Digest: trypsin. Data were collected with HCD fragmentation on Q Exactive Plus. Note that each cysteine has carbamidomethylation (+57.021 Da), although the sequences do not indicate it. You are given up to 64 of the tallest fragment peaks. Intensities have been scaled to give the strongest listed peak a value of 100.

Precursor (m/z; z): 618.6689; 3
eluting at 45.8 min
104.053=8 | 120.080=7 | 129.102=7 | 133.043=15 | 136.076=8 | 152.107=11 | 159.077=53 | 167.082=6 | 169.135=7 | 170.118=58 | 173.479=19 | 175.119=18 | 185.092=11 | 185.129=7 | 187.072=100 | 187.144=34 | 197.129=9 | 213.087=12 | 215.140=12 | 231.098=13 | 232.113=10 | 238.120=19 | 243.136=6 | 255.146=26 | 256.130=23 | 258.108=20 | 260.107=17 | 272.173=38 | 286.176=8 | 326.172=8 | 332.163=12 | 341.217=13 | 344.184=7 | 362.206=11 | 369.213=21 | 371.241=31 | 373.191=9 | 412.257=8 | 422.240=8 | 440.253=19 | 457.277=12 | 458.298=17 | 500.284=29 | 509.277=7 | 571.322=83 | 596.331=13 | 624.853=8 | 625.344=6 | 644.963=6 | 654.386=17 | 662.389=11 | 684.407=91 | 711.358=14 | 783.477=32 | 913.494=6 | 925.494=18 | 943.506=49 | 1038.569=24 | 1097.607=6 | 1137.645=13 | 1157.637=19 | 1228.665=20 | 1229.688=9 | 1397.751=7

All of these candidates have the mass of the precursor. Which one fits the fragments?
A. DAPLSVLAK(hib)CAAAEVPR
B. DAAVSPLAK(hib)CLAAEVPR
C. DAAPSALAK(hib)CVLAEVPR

C, that is, DAAPSALAK(hib)CVLAEVPR. Matched b and y ions: 6 for A, 7 for B and 12 for C.

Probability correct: 90%
Fragment annotation: 133.043 -> C(cam) immonium; 159.077 -> a2; 167.082 -> internal-PS-H2O; 169.135 -> internal-VP-CO; 175.119 -> y1; 185.092 -> internal-PS; 185.129 -> internal-AL; 187.072 -> b2; 197.129 -> internal-VP; 232.113 -> internal-CV-CO; 238.120 -> internal-APS-H2O; 255.146 -> y2-NH3; 256.130 -> internal-APS; 258.108 -> b3; 260.107 -> internal-CV; 272.173 -> y2; 286.176 -> internal-AK(hib); 326.172 -> internal-EVP; 369.213 -> internal-PSAL; 371.241 -> y3; 373.191 -> internal-CVL; 440.253 -> internal-PSALA; 500.284 -> y4; 571.322 -> y5; 654.386 -> internal-PSALAK(hib); 684.407 -> y6; 783.477 -> y7; 925.494 -> y8-H2O; 943.506 -> y8; 1157.637 -> y9; 1228.665 -> y10